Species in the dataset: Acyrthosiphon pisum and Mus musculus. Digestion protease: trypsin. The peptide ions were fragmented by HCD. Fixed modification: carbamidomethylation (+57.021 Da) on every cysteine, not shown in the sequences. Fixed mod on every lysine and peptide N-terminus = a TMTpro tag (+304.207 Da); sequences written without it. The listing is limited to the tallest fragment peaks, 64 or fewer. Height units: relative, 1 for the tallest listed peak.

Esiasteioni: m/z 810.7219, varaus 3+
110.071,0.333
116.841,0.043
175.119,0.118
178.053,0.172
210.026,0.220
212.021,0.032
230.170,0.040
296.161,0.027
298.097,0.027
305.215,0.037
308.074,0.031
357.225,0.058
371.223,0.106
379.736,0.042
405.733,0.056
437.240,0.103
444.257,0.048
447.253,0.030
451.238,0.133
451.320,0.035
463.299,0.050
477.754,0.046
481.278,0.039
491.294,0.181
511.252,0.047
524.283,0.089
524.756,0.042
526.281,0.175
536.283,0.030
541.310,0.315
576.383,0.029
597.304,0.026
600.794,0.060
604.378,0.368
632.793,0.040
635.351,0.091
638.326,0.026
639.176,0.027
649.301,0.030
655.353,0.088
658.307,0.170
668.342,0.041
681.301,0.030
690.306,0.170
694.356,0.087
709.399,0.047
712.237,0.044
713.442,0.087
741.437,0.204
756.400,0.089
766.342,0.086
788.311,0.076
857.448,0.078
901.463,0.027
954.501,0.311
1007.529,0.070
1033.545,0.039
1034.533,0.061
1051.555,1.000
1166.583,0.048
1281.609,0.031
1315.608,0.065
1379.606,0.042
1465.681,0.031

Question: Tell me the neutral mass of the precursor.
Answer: 2429.144 Da, the result of (m/z minus 1.00728) times 3.

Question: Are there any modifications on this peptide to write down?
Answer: Yes, this peptide carries oxidation on M5.

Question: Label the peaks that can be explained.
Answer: Imm-H (110.071), y1+ (175.119), internal PPT (296.161), internal HC (298.097), whole tag (305.215), internal CM[Oxidation] (308.074), b3++ (371.223), y4+ (444.257), b4++ (451.238), a1+ (463.299), y9++ (477.754), b1+ (491.294), internal PPTTN (511.252), y5-NH3+ (524.283), b5++ (524.756), y10++ (526.281), y5+ (541.310), a2+ (576.383), b2+ (604.378), b7++ (632.793), y6-NH3+ (638.326), y6+ (655.353), b8-H2O++ (681.301), b8++ (690.306), a3+ (713.442), b3+ (741.437), y7+ (756.400), y8+ (857.448), b4+ (901.463), y9+ (954.501), y10-H2O+ (1033.545), y10-NH3+ (1034.533), y10+ (1051.555), y11+ (1166.583), y12+ (1281.609), b8-CH4SO+ (1315.608), b8+ (1379.606)

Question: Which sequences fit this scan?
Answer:
- WLHCM[Oxidation]TDDPPTTNPPTAR [99%]

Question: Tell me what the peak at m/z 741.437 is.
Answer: m/z 741.437, ion b3+, the first 3 residues (WLH), charge 1+.